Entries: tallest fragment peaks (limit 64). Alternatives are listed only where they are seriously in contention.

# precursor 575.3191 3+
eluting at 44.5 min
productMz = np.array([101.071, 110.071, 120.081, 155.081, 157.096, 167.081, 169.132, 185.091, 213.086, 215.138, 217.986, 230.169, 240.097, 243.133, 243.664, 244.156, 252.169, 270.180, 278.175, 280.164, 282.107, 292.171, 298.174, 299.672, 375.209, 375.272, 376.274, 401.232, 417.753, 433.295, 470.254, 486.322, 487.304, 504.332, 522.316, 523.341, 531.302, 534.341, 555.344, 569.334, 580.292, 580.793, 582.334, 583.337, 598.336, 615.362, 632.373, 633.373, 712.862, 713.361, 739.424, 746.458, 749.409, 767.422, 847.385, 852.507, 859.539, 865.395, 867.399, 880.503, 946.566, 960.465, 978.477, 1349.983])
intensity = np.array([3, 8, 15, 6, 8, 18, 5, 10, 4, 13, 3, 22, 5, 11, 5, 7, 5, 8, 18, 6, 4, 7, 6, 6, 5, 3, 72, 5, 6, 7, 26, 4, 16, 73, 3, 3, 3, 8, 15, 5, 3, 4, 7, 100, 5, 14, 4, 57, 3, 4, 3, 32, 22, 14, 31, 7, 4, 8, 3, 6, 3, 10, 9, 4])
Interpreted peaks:
mz,ion
376.27,y1 +K[TMT6plex]
504.33,y2 +Q
633.37,y3 +E
746.46,y4 +L
859.54,y5 +I
946.57,y6 +S
522.32,y7(2+) +P
401.23,b2 +[TMT6plex]-GN
865.40,b6
978.48,b7 +I
486.32,y2-18
487.30,y2-17
244.16,y2-17(2+)
615.36,y3-18
470.25,b3-98
583.34,b4-98
767.42,b6-98
847.39,b6-18
880.50,b7-98
960.47,b7-18
157.10,int. PS-28
167.08,int. PS-18
185.09,int. PS
215.14,int. LE-28
243.13,int. LE
280.16,int. LPS-18
298.17,int. LPS
101.07,Q immonium
230.17,tag ion
Candidates, best first:
- [TMT6plex]-GNS[Phospho]LPSILEQK[TMT6plex], near certain
Molecular formula: C67[13C]8H129N16[15N]2O25P; Calculated monoisotopic mass: 1722.9323 Da; Error: +1.8 ppm; Cleavages seen: 8 of 10; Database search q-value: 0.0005; Residues the ladder does not order: G1-N2, S3-L4

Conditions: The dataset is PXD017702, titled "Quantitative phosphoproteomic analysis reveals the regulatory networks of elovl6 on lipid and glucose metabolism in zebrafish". The sample analysed here came from Danio rerio. Proteins were cut into peptides with trypsin. MS2 spectra: HCD, acquired on Q Exactive Plus.